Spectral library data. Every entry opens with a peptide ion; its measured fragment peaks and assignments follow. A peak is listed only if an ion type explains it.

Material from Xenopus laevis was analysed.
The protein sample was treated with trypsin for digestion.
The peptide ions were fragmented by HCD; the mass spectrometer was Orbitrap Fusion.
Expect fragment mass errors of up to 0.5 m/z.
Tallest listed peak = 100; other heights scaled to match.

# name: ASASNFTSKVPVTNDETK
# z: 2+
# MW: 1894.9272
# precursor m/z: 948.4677
idx	mz	Height	Annotation
1	129.02	20	y1-H2O
2	147.11	19	y1
3	202.22	12	a3
4	231.18	11	y2-NH3
5	248.17	31	y2
6	414.18	18	b5-NH3
7	560.18	12	b6-H2O
8	578.33	12	b6
9	707.32	25	y6
10	834.16	25	y15 2+
11	869.52	17	y16 2+
12	903.29	100	y8
13	904.26	73	y8 isotope
14	1002.42	31	y9
15	1130.69	14	y10
16	1217.64	20	y11
17	1318.56	36	y12
18	1319.52	23	y12 isotope
Probability: 99%

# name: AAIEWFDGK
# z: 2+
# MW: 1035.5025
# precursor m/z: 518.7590
idx	mz	Height	Annotation
1	129.05	50	y1-H2O
2	143.02	53	b2
3	204.14	52	y2
4	301.08	18	y3-H2O
5	319.14	53	y3
6	466.08	59	y4
7	652.20	100	y5
8	653.20	52	y5 isotope
9	763.24	21	y6-H2O
10	764.28	21	y6-NH3
11	781.27	98	y6
12	782.26	49	y6 isotope
13	894.36	48	y7
14	895.39	32	y7 isotope
15	965.44	12	y8
16	966.33	4	y8 isotope
Probability: 99%

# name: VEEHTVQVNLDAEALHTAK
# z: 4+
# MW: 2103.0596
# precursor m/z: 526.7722
idx	mz	Height	Annotation
1	129.08	90	y1-H2O
2	147.14	52	y1
3	200.18	43	y2-H2O
4	420.98	26	y8 2+
5	477.29	100	b4-H2O
6	478.21	31	b4-H2O isotope
7	569.32	20	y5
8	596.29	24	b5
9	640.34	18	y6
10	769.46	16	y7
11	806.35	19	b7-NH3
12	823.41	24	b7
13	825.35	18	b15 2+
14	840.39	20	y8
15	905.38	6	b8-NH3
16	922.39	10	b8
17	955.59	14	y9
18	956.44	11	y9 isotope
19	1019.56	5	b9-NH3
20	1036.45	7	b9
21	1037.48	3	b9 isotope
22	1182.67	4	y11
Probability: 99%